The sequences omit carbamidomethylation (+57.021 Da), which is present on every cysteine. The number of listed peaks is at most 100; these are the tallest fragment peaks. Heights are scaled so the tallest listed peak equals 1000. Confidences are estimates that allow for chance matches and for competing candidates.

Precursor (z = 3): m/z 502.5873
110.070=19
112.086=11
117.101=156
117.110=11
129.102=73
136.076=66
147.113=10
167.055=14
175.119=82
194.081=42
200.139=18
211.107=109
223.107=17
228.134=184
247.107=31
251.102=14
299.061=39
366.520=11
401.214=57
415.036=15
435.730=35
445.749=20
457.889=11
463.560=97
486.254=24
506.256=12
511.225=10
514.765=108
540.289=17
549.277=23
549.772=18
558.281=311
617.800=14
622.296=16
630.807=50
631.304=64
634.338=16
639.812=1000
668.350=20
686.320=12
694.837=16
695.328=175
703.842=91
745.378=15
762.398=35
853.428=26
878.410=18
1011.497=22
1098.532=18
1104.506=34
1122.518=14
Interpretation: VQYSGTGQQRPER [0.99]
Calculated monoisotopic mass: 1504.7383 Da
Error: +1.2 ppm
Share of listed intensity explained: 78%
Backbone bonds with an ion: 8 of 12
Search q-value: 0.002
Protein match: Collagen alpha-1(VI) chain (COL6A1, P12109)
Residues: 876-888
Taxon: Homo sapiens
Precursor neutral mass: 1504.740 Da
Peptide ends: one end was not made by the enzyme
Peak annotations: y11++ at 639.812 | y10++ at 558.281 | b2 at 228.134 | y12-NH3++ at 695.328 | b2-NH3 at 211.107 | y9++ at 514.765 | y12++ at 703.842 | y1 at 175.119 | Imm-Y at 136.076 | y11-NH3++ at 631.304 | y3 at 401.214 | y11-H2O++ at 630.807 | y7++ at 435.730 | y7-NH3 at 853.428 | y8++ at 486.254 | y10-H2O++ at 549.277 | y9-NH3 at 1011.497 | y5-NH3 at 668.350 | a2 at 200.139 | y10-NH3++ at 549.772 | y10-NH3 at 1098.532 | y4-NH3 at 540.289 | int YS-CO at 223.107 | y12-H2O++ at 694.837 | int YS at 251.102 | y9-NH3++ at 506.256 | Imm-R-NH3 at 112.086

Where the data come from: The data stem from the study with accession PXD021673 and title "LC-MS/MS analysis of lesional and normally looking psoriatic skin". Material from Homo sapiens was analysed. Sample details: material: healthy skin; clinical group: healthy volunteer. The protease here was trypsin. Fragmentation: HCD; instrument: Q Exactive.